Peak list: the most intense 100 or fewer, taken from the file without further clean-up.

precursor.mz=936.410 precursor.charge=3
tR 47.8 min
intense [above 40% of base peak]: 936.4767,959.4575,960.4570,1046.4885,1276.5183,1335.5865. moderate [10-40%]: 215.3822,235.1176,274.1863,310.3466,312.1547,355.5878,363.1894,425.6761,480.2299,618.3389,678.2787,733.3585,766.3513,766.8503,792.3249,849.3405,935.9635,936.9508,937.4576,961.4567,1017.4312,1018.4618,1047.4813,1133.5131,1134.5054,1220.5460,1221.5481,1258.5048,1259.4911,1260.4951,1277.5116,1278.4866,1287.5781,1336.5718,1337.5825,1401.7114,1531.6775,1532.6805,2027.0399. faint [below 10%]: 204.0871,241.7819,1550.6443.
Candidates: {"HPGDEAANGPASGDPVDSSSPEDAC(+57.02)IVR": "99%"}
PTMs: carbamidomethylation on C25 | Calculated mass: 2806.2100 Da | Share of listed intensity explained: 70% | Neutral mass: 2806.208 Da
Fragment annotation: 204.0871 -> b(4)²⁺, 235.1176 -> b(2), 274.1863 -> y(2), 312.1547 -> int. DPV, 480.2299 -> y(8)²⁺, 618.3389 -> y(5), 678.2787 -> b(7), 733.3585 -> y(6), 766.3513 -> y(14)²⁺, 766.8503 -> y(14)²⁺+i, 792.3249 -> b(8), 849.3405 -> b(9), 959.4575 -> y(8), 960.4570 -> y(8)+i, 961.4567 -> y(8)+2i, 1017.4312 -> b(11), 1046.4885 -> y(9), 1133.5131 -> y(10), 1220.5460 -> y(11), 1221.5481 -> y(11)+i, 1258.5048 -> b(14)-H2O, 1259.4911 -> b(14)-NH3, 1260.4951 -> b(14)-NH3+i, 1276.5183 -> b(14), 1277.5116 -> b(14)+i, 1335.5865 -> y(12), 1531.6775 -> y(14), 1532.6805 -> y(14)+i

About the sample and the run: The origin of the sample is Homo sapiens. The sample: strain: Saos-2; material: cells; extract: co-immunoprecipitate. The digesting enzyme was trypsin. Fragment spectra were generated by HCD and measured on Q Exactive HF.